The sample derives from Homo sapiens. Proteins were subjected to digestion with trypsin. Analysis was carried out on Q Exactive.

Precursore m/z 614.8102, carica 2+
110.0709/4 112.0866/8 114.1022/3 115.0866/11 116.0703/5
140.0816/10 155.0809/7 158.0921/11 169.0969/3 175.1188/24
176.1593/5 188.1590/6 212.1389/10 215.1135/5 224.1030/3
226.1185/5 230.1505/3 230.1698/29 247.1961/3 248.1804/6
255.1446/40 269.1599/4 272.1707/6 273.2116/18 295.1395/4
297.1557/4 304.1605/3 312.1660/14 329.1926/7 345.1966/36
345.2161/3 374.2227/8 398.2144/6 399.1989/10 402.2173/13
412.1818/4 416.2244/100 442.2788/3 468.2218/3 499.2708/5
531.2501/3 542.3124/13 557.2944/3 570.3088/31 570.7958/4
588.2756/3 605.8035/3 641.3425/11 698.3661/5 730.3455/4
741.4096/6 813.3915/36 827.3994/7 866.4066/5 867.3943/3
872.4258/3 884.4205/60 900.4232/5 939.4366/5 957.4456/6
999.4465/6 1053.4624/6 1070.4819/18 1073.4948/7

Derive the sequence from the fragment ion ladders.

The precursor is at m/z 614.8102, its charge is 2+, and its neutral mass is 1227.606 Da.

y series read C-terminus first; origin at water plus a proton (19.018):
y1 175.1188: +156.1010 = R
y2 272.1707: +97.0519 = P
y3 329.1926: +57.0219 = G
y4 416.2244: +87.0318 = S
y5 531.2501: +115.0257 = D
y6 588.2756: +57.0255 = G
y8 730.3455: +142.0699 = perhaps A + A
y9 827.3994: +97.0539 = P
y10 884.4205: +57.0211 = G
Delta (MH+ - last y): 344.19 = D with the terminal +229.16

b series | from N-terminus | start H+ (1.007):
b1 345.1966: +344.1893 = D with the terminal +229.16
b2 402.2173: +57.0207 = G
b3 499.2708: +97.0535 = P
b4 570.3088: +71.0380 = A
b5 641.3425: +71.0337 = A
b6 698.3661: +57.0236 = G
b7 813.3915: +115.0254 = D
b8 900.4232: +87.0317 = S
b9 957.4456: +57.0224 = G
The whole peptide (MH+ - H2O) lies 253.16 above the last b ion, matching perhaps P + R (order unknown)

The match is (tmt)-DGPAAGDSGPR (calculated mass 1227.605 Da).

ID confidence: 99%
Peaks accounted for: 416.2244 -> y4; 884.4205 -> y10; 255.1446 -> y2-NH3; 345.1966 -> b1; 813.3915 -> b7; 570.3088 -> b4; 230.1698 -> cleaved tag; 175.1188 -> y1; 312.1660 -> y3-NH3; 542.3124 -> a4; 402.2173 -> b2; 158.0921 -> y1-NH3; 641.3425 -> b5; 399.1989 -> y4-NH3; 374.2227 -> a2; 112.0866 -> immonium R-NH3; 827.3994 -> y9; 155.0809 -> internal GP; 329.1926 -> y3; 398.2144 -> y4-H2O; 957.4456 -> b9; 272.1707 -> y2; 900.4232 -> b8; 499.2708 -> b3; 698.3661 -> b6; 939.4366 -> b9-H2O; 866.4066 -> y10-H2O; 226.1185 -> internal GPA; 730.3455 -> y8; 297.1557 -> internal GPAA; 412.1818 -> internal PAAGD; 867.3943 -> y10-NH3; 872.4258 -> a8; 605.8035 -> precursor-H2O++; 588.2756 -> y6; 531.2501 -> y5; 169.0969 -> internal PA